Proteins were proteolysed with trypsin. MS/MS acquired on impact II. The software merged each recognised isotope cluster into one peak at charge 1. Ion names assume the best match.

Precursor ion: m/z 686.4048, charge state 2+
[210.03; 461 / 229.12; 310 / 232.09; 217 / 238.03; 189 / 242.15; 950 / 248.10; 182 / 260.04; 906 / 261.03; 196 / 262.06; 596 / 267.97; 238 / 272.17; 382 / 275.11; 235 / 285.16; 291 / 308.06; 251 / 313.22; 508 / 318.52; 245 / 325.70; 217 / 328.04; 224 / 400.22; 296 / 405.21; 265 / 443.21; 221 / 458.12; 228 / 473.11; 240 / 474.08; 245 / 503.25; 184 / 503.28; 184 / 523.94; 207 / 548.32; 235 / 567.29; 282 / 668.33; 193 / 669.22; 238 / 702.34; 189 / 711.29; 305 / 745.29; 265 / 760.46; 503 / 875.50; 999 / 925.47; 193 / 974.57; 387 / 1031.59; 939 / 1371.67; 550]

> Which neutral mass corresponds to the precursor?
Neutral mass: 1370.795 Da; formula: (m/z − 1.00728) × 2.

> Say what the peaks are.
242.15 (b3) | 272.17 (y2) | 285.16 (int AGVG) | 548.32 (y4) | 760.46 (y6) | 875.50 (y7) | 974.57 (y8) | 1031.59 (y9)

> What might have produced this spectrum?
IAGVGVDIVYLPR
Reliability: 99%

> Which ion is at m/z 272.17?
m/z 272.17 is y2: the last 2 residues (PR), charge 1+.